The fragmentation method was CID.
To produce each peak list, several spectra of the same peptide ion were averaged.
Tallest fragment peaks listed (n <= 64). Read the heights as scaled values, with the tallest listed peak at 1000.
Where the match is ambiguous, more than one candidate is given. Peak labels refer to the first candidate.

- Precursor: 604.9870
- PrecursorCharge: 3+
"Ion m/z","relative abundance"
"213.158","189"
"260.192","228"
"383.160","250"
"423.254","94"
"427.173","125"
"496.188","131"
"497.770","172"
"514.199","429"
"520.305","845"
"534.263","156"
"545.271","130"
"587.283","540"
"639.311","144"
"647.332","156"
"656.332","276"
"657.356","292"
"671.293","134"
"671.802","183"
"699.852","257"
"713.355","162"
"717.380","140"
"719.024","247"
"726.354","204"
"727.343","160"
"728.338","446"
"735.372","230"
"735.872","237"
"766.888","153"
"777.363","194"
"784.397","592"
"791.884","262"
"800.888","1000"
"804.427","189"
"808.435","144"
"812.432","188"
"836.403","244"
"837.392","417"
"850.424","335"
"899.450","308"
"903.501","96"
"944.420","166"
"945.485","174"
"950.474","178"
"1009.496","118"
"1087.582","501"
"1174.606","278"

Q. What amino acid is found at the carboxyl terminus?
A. It is lysine (K).

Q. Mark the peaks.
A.
- 800.888: y14(2+)
- 520.305: y4
- 1087.582: y9
- 850.424: y15(2+)
- 657.356: y5
- 1174.606: y10
- 656.332: y11(2+)
- 791.884: y14-H2O(2+)
- 699.852: y12(2+)
- 383.160: internal ASHS
- 735.872: y13(2+) isotope
- 735.372: y13(2+)
- 260.192: y2
- 726.354: b7
- 777.363: b14(2+)
- 213.158: b2
- 804.427: y6
- 534.263: y14(3+)
- 639.311: b6
- 427.173: internal MASH
- 1009.496: b10
- 903.501: y7
- 423.254: y3

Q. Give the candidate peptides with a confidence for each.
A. LVMASHSPSVFHPYIK
Confidence in the match: 99%